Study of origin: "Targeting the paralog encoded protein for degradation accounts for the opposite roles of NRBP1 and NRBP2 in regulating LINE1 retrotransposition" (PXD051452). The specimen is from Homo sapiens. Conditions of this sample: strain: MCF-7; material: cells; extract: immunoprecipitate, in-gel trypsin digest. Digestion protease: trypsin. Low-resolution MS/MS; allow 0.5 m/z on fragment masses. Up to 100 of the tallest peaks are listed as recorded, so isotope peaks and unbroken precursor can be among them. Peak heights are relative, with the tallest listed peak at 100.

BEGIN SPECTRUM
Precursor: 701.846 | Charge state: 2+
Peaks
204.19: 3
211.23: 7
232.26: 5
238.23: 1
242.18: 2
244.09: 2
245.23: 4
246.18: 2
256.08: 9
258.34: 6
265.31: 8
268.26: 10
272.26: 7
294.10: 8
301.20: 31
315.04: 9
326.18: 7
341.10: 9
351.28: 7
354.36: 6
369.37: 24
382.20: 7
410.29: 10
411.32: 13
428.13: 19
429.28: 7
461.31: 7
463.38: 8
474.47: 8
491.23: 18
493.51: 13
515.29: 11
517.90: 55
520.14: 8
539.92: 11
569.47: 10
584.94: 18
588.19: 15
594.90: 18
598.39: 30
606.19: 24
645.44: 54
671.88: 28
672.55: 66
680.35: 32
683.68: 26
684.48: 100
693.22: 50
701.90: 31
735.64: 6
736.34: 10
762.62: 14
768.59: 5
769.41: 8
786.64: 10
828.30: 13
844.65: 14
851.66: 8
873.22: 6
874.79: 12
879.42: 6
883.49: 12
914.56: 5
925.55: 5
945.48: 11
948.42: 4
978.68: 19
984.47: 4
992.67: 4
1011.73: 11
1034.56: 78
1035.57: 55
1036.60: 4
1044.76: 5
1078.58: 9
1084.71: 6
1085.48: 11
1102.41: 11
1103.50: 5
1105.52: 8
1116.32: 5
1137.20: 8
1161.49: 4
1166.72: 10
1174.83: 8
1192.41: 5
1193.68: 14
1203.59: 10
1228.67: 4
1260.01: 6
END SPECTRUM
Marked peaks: 1034.56 is y10; 1035.57 is y10 M+1; 517.90 is y10^2+; 645.44 is y13^2+; 693.22 is precursor-H2O^2+; 301.20 is y3; 606.19 is y6; 369.37 is b4; 1102.41 is b11; 1105.52 is y11; 769.41 is a8; 211.23 is b2; 351.28 is b4-H2O; 1103.50 is b11 M+1; 1228.67 is a13; 204.19 is y2
Sequence: LPSAPSDEASFPGK, 0.99
PTMs: none
Monoisotopic mass: 1401.6776 Da
Explained intensity: 32%
Cleavages seen: 7 of 13
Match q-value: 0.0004
Protein match: FHF complex subunit HOOK-interacting protein 2B (FHIP2B, Q86V87)
Order not shown by the fragments: P5-E8, A9-F11, G13-K14